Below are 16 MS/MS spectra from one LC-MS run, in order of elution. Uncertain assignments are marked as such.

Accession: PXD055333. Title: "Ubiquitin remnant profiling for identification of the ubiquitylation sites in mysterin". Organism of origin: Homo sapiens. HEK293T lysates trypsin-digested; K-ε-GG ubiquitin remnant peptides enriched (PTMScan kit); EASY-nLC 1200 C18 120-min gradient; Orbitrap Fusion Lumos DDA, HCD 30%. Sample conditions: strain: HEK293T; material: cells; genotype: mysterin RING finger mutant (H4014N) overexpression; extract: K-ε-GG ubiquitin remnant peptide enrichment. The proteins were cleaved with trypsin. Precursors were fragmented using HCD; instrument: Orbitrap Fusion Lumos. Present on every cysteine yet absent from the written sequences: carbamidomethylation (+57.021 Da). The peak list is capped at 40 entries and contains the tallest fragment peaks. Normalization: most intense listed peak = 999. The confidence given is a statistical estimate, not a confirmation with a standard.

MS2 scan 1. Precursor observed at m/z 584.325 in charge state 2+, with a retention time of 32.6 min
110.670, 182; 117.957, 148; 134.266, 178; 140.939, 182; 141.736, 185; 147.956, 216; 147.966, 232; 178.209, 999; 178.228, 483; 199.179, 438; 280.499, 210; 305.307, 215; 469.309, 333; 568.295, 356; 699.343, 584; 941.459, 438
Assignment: LLK(gg)MAQGHR, 0.90
Molecular formula: C49H86N18O13S
Calculated monoisotopic mass: 1166.6342 Da
Intensity explained: 40%
Cleavages seen: 3 of 8
Protein match: Condensin complex subunit 2 (NCAPH, Q15003)
Measured neutral mass: 1166.635 Da
Labelled peaks: y5 at 568.295 | y6 +M at 699.343 | y7 +K(gg) at 941.459 | b3 +LLK(gg) at 469.309 | a2 at 199.179

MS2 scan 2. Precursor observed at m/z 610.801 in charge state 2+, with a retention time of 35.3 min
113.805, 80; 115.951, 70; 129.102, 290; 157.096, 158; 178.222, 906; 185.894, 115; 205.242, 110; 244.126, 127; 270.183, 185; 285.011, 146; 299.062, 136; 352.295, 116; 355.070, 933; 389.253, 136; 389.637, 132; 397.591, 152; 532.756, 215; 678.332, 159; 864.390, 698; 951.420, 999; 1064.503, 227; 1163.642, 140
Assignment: GVLSGEECK(gg)K, 0.90 / GVLSGEECKK(gg), 0.05
Too few site-determining ions to place the modification firmly.
Molecular formula: C49H85N15O19S
Calculated monoisotopic mass: 1219.5867 Da
Intensity explained: 49%
Cleavages seen: 5 of 9
Protein match: Fanconi anemia group I protein (FANCI, Q9NVI1)
Measured neutral mass: 1219.587 Da
Labelled peaks for the first candidate: y2 +K(gg)K at 389.253 | y4 +EC at 678.332 | y6 +GE at 864.390 | y7 +S at 951.420 | y8 +L at 1064.503 | y8²⁺ at 532.756 | b2 +GV at 157.096 | b3 +L at 270.183 | a2 at 129.102

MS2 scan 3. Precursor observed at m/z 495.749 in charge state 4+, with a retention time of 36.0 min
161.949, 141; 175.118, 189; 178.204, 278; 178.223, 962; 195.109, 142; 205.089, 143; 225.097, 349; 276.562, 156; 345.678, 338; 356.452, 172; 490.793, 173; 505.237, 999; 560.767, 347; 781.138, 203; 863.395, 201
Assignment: SHQKPPQGMEIK(gg)SNER, 0.65 / SHQK(gg)PPQGMEIKSNER, 0.25
Too few site-determining ions to place the modification firmly.
Protein match: Phosphoacetylglucosamine mutase (PGM3, O95394)
Measured neutral mass: 1978.967 Da
Labelled peaks for the first candidate: y1 +R at 175.118 | y4 +SNE at 505.237 | b2 +SH at 225.097 | b10²⁺ at 560.767

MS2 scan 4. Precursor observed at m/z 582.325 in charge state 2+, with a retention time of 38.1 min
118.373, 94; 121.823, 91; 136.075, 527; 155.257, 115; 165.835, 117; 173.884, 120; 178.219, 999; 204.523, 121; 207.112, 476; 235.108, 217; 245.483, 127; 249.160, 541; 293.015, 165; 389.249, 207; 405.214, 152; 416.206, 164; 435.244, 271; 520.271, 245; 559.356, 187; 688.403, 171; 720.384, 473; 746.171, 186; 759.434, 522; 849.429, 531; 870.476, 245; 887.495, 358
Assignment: YLQAEAVK(gg)K, 0.75 / YLQAEAVKK(gg), 0.25
Too few site-determining ions to place the modification firmly.
Protein match: Sentrin-specific protease 3 (SENP3, Q9H4L4)
Measured neutral mass: 1162.635 Da
Labelled peaks for the first candidate: y2 +K(gg)K at 389.249 | y4 +AV at 559.356 | y5 +E at 688.403 | y6 +A at 759.434 | y7 +Q at 887.495 | b3 +YLQ at 405.214 | y7-NH3 at 870.476 | y7-H2O²⁺ at 435.244 | a2 at 249.160 | immonium Y at 136.075

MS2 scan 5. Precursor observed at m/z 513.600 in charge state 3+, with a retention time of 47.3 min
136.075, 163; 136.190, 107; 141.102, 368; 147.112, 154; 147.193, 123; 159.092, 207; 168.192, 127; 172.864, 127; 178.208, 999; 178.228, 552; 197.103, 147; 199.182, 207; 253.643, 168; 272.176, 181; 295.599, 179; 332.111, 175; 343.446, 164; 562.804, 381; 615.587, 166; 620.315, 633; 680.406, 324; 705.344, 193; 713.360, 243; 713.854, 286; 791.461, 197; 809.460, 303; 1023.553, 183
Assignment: LWDTDVEYK(gg)KK, 0.55 / LWDTDVEYKK(gg)K, 0.35 / LWDTDVEYKKK(gg), 0.05
Too few site-determining ions to place the modification firmly.
Protein match: Transducin beta-like protein 2 (TBL2, Q9Y4P3)
Measured neutral mass: 1537.778 Da
Labelled peaks for the first candidate: y1 +K at 147.112 | y4 +YK(gg)K at 680.406 | y5 +E at 809.460 | y7 +DV at 1023.553 | y8²⁺ +T at 562.804 | y9²⁺ +D at 620.315 | y10²⁺ +W at 713.360 | y5-H2O at 791.461 | a2 at 272.176 | int DTD at 332.111 | immonium Y at 136.075 | immonium W at 159.092

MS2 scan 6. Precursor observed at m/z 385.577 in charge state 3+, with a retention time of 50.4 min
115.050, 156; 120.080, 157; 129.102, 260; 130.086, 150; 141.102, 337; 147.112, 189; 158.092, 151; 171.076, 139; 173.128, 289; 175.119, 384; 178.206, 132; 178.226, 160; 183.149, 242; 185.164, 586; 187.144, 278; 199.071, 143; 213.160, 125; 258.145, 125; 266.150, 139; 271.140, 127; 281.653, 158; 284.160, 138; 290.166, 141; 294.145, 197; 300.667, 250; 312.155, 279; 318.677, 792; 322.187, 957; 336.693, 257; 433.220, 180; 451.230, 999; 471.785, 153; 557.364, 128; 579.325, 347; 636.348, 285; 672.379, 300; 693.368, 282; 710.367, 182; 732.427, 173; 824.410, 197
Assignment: LVPLK(gg)ETIK, 0.90
Molecular formula: C53H95N13O15
Calculated monoisotopic mass: 1153.7071 Da
Intensity explained: 15%
Cleavages seen: 3 of 8
Protein match: ATP synthase F(1) complex subunit beta, mitochondrial (ATP5F1B, P06576)
Measured neutral mass: 1153.709 Da
Labelled peaks: y1 +K at 147.112 | y5 at 732.427 | y7²⁺ +PL at 471.785 | b2 +LV at 213.160 | y1-H2O at 129.102 | y1-NH3 at 130.086 | a2 at 185.164

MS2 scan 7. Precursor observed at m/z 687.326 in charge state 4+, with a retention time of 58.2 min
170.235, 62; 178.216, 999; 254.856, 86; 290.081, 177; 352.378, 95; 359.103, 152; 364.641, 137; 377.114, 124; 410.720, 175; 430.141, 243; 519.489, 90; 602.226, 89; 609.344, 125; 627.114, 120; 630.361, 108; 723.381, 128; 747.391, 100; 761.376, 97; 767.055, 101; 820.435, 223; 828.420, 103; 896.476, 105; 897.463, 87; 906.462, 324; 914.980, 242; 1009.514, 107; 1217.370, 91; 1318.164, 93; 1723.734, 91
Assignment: CESAPGCGVWQRPVIDNPNYK(gg)GK, 0.85 / something else, 0.15
Molecular formula: C117H180N36O37S2
Calculated monoisotopic mass: 2745.2752 Da
Intensity explained: 42%
Cleavages seen: 7 of 22
Protein match: Calnexin (CANX, P27824)
Measured neutral mass: 2745.275 Da
Labelled peaks: y5 at 723.381 | y6 +P at 820.435 | y6²⁺ at 410.720 | y14²⁺ at 914.980 | y19³⁺ at 767.055 | b2 +CE at 290.081 | b3 +S at 377.114 | b6 +APG at 602.226 | y14-NH3²⁺ at 906.462 | b3-H2O at 359.103 | b4-H2O at 430.141

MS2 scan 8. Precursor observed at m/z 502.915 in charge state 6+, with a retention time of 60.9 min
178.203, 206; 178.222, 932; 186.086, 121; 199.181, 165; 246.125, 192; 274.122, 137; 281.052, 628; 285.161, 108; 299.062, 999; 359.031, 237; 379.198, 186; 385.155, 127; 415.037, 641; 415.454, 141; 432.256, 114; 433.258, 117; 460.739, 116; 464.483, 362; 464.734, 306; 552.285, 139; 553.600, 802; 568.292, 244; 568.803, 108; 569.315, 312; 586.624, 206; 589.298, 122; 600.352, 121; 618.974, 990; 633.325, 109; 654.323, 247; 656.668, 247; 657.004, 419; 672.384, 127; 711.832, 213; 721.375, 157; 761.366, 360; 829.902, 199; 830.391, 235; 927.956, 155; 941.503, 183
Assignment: ANK(gg)SQECLIPVHVDGDGHCLVHAVSR, 0.90
Molecular formula: C125H202N42O41S2
Calculated monoisotopic mass: 3011.4454 Da
Intensity explained: 49%
Cleavages seen: 12 of 25
Protein match: Deubiquitinating protein VCPIP1 (VCPIP1, Q96JH7)
Measured neutral mass: 3011.446 Da
Labelled peaks: y4 at 432.256 | y5 +H at 569.315 | y5²⁺ at 285.161 | y8 +CLV at 941.503 | y10²⁺ +GH at 568.292 | y10³⁺ at 379.198 | y12²⁺ +GD at 654.323 | y13²⁺ +D at 711.832 | y14²⁺ +V at 761.366 | y15²⁺ +H at 829.902 | y15³⁺ at 553.600 | y16³⁺ +V at 586.624 | y17²⁺ +P at 927.956 | y17³⁺ at 618.974 | y18³⁺ +I at 656.668 | b2 +AN at 186.086 | y5-NH3 at 552.285 | int CL-CO at 246.125 | int CL at 274.122 | int PVHV at 433.258 | y18³⁺+i at 657.004

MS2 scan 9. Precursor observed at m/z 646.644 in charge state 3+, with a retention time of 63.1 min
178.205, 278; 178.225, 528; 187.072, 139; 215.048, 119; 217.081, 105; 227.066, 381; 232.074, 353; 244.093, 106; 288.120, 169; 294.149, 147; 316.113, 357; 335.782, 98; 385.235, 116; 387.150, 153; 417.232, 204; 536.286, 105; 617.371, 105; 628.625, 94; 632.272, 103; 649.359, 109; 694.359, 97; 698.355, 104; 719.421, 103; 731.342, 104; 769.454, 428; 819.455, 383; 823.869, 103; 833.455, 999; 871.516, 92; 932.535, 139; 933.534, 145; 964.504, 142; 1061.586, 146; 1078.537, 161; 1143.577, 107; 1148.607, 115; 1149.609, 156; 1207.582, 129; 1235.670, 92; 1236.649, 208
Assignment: ACLDTAVENMPSLK(gg)M(ox)K, 0.99
Molecular formula: C79H136N22O28S3
Calculated monoisotopic mass: 1936.9057 Da
Intensity explained: 42%
Cleavages seen: 8 of 15
Protein match: Fatty acid synthase (FASN, P49327)
Measured neutral mass: 1936.910 Da
Labelled peaks: y2 +M(ox)K at 294.149 | y3 +K(gg) at 536.286 | y6 +PSL at 833.455 | y6²⁺ at 417.232 | y7 +M at 964.504 | y8 +N at 1078.537 | y9 +E at 1207.582 | b2 +AC at 232.074 | b6 at 632.272 | b7 +V at 731.342 | y6-CH4SO at 769.454 | y6-CH4SO²⁺ at 385.235 | y9-CH4SO at 1143.577 | int DTA at 288.120

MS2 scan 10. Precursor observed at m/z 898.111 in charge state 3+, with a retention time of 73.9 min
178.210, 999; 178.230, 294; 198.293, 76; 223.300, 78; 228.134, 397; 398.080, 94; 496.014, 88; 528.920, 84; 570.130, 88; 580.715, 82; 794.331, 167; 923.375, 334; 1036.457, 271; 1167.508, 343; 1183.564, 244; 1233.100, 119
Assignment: LNVTEQEKIDK(gg)LMIEMDGTENK, 0.45 / LNVTEQEK(gg)IDKLMIEMDGTENK, 0.40
Too few site-determining ions to place the modification firmly.
Protein match: Alpha-enolase (ENO1, P06733)
Measured neutral mass: 2691.311 Da
Labelled peaks for the first candidate: y7 at 794.331 | y8 +E at 923.375 | y9 +I at 1036.457 | y10 +M at 1167.508 | y19²⁺ at 1183.564 | y20²⁺ +V at 1233.100 | b2 +LN at 228.134

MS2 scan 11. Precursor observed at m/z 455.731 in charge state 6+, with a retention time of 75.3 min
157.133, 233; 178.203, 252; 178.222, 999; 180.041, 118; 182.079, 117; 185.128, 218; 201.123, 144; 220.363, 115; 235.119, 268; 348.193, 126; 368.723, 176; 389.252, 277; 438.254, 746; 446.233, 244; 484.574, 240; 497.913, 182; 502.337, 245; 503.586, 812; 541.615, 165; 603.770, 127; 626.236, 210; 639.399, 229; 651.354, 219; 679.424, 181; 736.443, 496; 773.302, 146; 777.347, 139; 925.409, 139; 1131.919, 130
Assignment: LAYMPHTFFIGDHANMFPHLK(gg)K, 0.85 / something else, 0.15
Molecular formula: C128H185N33O30S2
Calculated monoisotopic mass: 2728.3407 Da
Intensity explained: 46%
Cleavages seen: 9 of 21
Protein match: UDP-N-acetylglucosamine--peptide N-acetylglucosaminyltransferase 110 kDa subunit (OGT, O15294)
Measured neutral mass: 2728.342 Da
Labelled peaks: y2 +K(gg)K at 389.252 | y3 +L at 502.337 | y4 +H at 639.399 | y5 +P at 736.443 | y5²⁺ at 368.723 | y10³⁺ at 446.233 | y11³⁺ +D at 484.574 | y12³⁺ +G at 503.586 | b2 +LA at 185.128 | b3 +Y at 348.193 | a2 at 157.133 | int PH at 235.119

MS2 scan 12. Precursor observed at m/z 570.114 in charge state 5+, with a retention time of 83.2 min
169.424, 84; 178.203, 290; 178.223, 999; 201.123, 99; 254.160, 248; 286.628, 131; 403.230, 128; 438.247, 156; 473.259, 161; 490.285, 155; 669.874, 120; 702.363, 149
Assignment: RPPSPIK(gg)FDLNEPLHLSFLQNAAK, 0.60 / something else, 0.40
Measured neutral mass: 2845.534 Da
Labelled peaks: y4 at 403.230 | y12²⁺ at 669.874 | b2 +RP at 254.160 | b4 +PS at 438.247 | y2-NH3 at 201.123

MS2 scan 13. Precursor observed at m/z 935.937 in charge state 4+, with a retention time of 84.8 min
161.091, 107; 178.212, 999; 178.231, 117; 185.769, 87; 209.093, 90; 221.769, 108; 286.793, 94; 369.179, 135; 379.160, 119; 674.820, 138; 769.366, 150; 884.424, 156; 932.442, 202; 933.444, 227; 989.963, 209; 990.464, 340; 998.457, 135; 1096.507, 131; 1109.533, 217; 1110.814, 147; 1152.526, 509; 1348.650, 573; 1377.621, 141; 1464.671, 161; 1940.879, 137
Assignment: EPTSPPFRPCPEPDEK(gg)LWDPVGYYYSDGSLK, 0.60 / something else, 0.40
Measured neutral mass: 3739.719 Da
Labelled peaks: y7 at 769.366 | y8 +Y at 932.442 | y10 +GY at 1152.526 | y12 +PV at 1348.650 | y12²⁺ at 674.820 | y27³⁺ at 1109.533 | b16²⁺ at 989.963 | b2-H2O at 209.093 | b12-H2O at 1377.621 | int DPVG at 369.179 | y8+i at 933.444 | b16²⁺+i at 990.464

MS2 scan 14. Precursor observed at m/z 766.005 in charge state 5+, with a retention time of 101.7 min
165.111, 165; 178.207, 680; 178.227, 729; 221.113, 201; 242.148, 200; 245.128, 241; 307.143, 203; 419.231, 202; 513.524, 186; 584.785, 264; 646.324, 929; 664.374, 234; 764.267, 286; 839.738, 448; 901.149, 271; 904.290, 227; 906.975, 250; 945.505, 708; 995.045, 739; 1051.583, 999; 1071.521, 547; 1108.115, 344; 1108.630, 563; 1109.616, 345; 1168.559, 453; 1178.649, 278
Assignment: VLKNHELSGLNK(gg)EELAVLLLQSDPFFMPEICK, 0.50 / VLK(gg)NHELSGLNKEELAVLLLQSDPFFMPEICK, 0.40
Too few site-determining ions to place the modification firmly.
Protein match: Zinc finger CCCH-type antiviral protein 1 (ZC3HAV1, Q7Z2W4)
Measured neutral mass: 3824.989 Da
Labelled peaks for the first candidate: y2 +CK at 307.143 | y5 +PEI at 646.324 | y8 +FFM at 1071.521 | y9 +P at 1168.559 | y9²⁺ at 584.785 | b16²⁺ at 945.505 | b17²⁺ +V at 995.045 | b18²⁺ +L at 1051.583 | b19²⁺ +L at 1108.115 | int LQ at 242.148 | int PF at 245.128

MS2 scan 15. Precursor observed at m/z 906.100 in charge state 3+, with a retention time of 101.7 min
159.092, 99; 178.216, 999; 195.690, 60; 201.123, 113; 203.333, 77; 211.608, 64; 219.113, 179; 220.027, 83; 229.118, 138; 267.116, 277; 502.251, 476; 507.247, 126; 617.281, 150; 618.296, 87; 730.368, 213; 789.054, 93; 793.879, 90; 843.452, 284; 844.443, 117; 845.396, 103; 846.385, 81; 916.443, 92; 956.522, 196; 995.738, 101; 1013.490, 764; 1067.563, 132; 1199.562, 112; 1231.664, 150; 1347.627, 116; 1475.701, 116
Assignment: YMSSTDAK(gg)VEQMFQILLDPEEK, 0.90
Molecular formula: C118H186N28O41S2
Calculated monoisotopic mass: 2715.2772 Da
Intensity explained: 33%
Cleavages seen: 6 of 21
Protein match: Protein unc-45 homolog A (UNC45A, Q9H3U1)
Measured neutral mass: 2715.278 Da
Labelled peaks: y4 at 502.251 | y5 +D at 617.281 | y6 +L at 730.368 | y7 +L at 843.452 | y8 +I at 956.522 | y10 +FQ at 1231.664 | y9-NH3 at 1067.563 | a2 at 267.116

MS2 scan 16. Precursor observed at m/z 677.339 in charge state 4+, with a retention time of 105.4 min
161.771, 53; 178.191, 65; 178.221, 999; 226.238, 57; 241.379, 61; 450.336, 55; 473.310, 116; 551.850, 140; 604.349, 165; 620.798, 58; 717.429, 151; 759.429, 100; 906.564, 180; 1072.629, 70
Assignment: TTEQDLK(gg)EYFSTFGEVLMVQVK, 0.60 / something else, 0.40
Measured neutral mass: 2705.327 Da
Labelled peaks: y4 at 473.310 | y5 +M at 604.349 | y6 +L at 717.429